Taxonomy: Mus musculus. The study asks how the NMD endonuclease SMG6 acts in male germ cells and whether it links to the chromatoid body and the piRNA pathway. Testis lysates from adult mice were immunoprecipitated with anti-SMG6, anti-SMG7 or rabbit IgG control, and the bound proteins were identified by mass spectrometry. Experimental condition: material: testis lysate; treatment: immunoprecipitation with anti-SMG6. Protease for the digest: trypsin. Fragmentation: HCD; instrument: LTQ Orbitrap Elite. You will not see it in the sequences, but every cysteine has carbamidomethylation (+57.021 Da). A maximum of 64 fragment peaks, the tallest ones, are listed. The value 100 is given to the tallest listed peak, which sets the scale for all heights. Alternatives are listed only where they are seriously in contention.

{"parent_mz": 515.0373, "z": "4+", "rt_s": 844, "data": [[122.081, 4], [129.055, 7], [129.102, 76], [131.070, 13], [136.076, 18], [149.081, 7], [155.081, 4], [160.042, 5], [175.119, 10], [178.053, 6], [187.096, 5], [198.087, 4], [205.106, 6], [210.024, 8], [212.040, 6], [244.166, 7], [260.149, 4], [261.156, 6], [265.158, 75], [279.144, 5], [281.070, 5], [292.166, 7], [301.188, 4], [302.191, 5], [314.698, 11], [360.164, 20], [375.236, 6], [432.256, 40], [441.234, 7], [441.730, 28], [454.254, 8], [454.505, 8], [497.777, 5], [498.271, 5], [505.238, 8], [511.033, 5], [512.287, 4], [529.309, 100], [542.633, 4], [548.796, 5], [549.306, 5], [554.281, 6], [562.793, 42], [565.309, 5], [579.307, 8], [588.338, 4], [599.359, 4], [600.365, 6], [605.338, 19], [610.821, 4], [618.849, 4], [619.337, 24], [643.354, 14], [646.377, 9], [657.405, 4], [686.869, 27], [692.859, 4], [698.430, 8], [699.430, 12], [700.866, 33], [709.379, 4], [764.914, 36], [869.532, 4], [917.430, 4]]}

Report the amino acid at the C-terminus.
R (arginine).

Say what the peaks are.
175.119 is y(1) +R; 375.236 is y(3) +LS; 432.256 is y(4) +G; 529.309 is y(5) +P; 265.158 is y(5)(2+); 657.405 is y(6) +K; 588.338 is y(10)(2+); 605.338 is y(15)(3+); 454.254 is y(15)(4+); 441.730 is b(7)(2+); 498.271 is b(8)(2+) +L; 562.793 is b(9)(2+) +E; 619.337 is b(10)(2+) +I; 700.866 is b(11)(2+) +Y; 764.914 is b(12)(2+) +K; 542.633 is b(13)(3+) +P; 512.287 is y(5)-NH3; 554.281 is b(9)-NH3(2+); 610.821 is b(10)-NH3(2+); 155.081 is internal-PG; 292.166 is internal-YK; 136.076 is imm. Y; 454.505 is y(15)(4+) 13C

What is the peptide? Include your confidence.
KDNRRPDLEIYKPGLSR
Certainty: 99%
Competing matches: n/a